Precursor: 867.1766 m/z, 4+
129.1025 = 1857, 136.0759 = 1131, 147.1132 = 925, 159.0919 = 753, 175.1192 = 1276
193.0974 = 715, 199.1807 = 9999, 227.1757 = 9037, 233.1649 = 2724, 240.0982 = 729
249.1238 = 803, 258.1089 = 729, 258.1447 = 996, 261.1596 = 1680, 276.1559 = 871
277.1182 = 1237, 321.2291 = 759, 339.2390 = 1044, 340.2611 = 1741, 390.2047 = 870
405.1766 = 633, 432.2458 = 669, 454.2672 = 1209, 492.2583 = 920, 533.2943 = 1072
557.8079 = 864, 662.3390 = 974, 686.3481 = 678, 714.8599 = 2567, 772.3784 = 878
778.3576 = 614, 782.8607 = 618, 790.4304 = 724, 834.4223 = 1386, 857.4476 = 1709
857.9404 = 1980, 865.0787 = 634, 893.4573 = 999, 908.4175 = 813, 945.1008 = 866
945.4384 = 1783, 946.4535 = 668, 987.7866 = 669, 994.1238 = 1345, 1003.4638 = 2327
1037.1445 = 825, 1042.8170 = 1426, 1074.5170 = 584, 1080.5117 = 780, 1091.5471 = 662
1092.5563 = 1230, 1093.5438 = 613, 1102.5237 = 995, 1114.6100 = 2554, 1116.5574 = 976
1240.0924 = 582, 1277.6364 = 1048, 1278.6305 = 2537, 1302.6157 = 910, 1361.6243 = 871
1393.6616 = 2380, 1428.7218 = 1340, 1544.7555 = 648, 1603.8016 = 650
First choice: IIIFEQENFQGHSHELN(deam)GPC(cam)PNLKETGVEK, probability 98%
Modifications: deamidation on N17 and carbamidomethylation on C20 | Molecular formula: C152H233N41O50S | Error: +2.9 ppm | Intensity explained: 64% | Bonds covered: 16 of 29 | Order not fixed by the main ion series: F4-Q6, F9-Q10, G11-S13, H14-N17, P19-C20, P21-L23, G27-V28
Peak annotations:
mz,ion
129.10,y1-H2O+
147.11,y1+
199.18,a2+
227.18,b2+
233.16,internal IF-CO
240.10,internal EQ-H2O
249.12,internal FE-CO
258.11,internal EQ
258.14,y2-H2O+
261.16,internal IF
276.16,y2+
277.12,internal FE
340.26,b3+
390.20,internal IFE
405.18,internal FEQ
432.25,y4+
533.29,y5+
557.81,y10++
662.34,y6+
686.35,y12++
714.86,y13++
772.38,b13++
790.43,y7+
865.08,y23+++
1042.82,y27+++
1080.51,y28+++
1102.52,y20++
1114.61,y10+
1116.56,b9-H2O+
1240.09,y22++
1302.62,b11-NH3+
1361.62,y24++
1393.66,b24-H2O++
1428.72,y13+

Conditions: Source organism: Homo sapiens. Sample conditions: material: lens fiber cells; extract: urea-insoluble fraction; lens region: cortex. Digestion was done with trypsin. Run on Q Exactive, fragmented with HCD.